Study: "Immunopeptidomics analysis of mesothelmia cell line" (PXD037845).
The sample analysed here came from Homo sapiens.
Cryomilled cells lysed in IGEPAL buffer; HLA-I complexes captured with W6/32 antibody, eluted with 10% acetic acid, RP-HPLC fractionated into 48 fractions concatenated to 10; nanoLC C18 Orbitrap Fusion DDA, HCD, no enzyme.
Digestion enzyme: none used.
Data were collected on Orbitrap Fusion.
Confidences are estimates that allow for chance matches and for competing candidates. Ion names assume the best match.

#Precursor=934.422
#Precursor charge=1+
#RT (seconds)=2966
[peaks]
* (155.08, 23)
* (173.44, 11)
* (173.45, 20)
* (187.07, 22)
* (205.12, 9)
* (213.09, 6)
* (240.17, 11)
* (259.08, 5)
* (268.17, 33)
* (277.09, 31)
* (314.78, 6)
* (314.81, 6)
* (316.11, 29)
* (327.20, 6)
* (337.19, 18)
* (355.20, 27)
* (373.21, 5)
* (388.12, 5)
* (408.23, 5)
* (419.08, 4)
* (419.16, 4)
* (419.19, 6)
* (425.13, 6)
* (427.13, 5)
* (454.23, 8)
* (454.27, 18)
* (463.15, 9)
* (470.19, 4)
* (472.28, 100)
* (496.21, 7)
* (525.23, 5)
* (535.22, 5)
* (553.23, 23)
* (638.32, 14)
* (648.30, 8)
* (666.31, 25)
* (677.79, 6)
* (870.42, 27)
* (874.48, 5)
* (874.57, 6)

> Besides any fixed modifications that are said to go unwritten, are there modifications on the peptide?
Yes. To be listed: oxidation on M4.

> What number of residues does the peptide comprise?
9 residues long.

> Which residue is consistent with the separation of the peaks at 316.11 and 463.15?
gap=147.04; residue=methionine (M) with oxidation; residue mass=147.04

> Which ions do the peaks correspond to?
  205.12 y2 +SV
  472.28 y5 +PGL
  187.07 b2 +GE
  316.11 b3 +E
  463.15 b4 +M[+15.9949]
  454.27 y5-H2O
  496.21 b5-CH4SO
  553.23 b6-CH4SO
  666.31 b7-CH4SO
  870.42 parent-CH4SO
  268.17 int PGL
  355.20 int PGLS

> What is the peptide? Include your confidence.
GEEM[+15.9949]PGLSV
Probability: 99%

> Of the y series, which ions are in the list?
y2 and y5.

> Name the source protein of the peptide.
Protein FAM83D (FAM83D, Q9H4H8), residues 396 to 404.

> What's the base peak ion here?
The ion at m/z 472.28 is y5, corresponding to the last 5 residues (PGLSV), charge 1+.

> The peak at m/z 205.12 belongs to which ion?
m/z 205.12 is due to y2, that is, the last 2 residues (SV), charge 1+.